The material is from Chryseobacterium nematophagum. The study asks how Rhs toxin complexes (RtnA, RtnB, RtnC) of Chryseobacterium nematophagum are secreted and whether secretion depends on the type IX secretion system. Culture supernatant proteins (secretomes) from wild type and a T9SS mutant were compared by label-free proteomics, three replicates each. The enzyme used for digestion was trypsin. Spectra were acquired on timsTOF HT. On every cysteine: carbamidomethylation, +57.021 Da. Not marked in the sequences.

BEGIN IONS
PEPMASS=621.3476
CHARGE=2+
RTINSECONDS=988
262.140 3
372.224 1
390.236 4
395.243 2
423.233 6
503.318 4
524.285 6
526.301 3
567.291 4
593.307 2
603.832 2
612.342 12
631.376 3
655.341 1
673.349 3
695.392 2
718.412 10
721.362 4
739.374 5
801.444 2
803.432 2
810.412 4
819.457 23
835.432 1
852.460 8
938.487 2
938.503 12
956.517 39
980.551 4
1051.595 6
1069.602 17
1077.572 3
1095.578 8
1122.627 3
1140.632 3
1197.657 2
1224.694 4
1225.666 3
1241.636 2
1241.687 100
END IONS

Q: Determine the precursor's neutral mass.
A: Taking the proton mass 1.00728 off the m/z and then multiplying by 2 gives 1240.681 Da.

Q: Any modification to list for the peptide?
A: No modifications to list.

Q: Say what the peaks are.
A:
1241.687 → p+
956.517 → y8+
819.457 → y7+
1069.602 → y9+
938.503 → y8-H2O+
612.342 → p-H2O++
718.412 → y6+
852.460 → b8+
1095.578 → b10+
1051.595 → y9-H2O+
423.233 → b4+
524.285 → b5+
739.374 → b7+
721.362 → b7-H2O+
390.236 → y3+
503.318 → y4+
980.551 → b9+
631.376 → y5+
1122.627 → y10-H2O+
526.301 → y9-H2O++
262.140 → y2+
1077.572 → b10-H2O+
1140.632 → y10+
593.307 → b6-H2O+
395.243 → a4+
801.444 → y7-H2O+
835.432 → b8-NH3+
372.224 → y3-H2O+

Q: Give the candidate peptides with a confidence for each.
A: TAIHTSQIKDK
Match probability: 99%

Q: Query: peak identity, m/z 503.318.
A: m/z 503.318 is y4+: the last 4 residues (IKDK), charge 1+.

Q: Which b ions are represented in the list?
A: b4, b5, b7, b8, b9 and b10.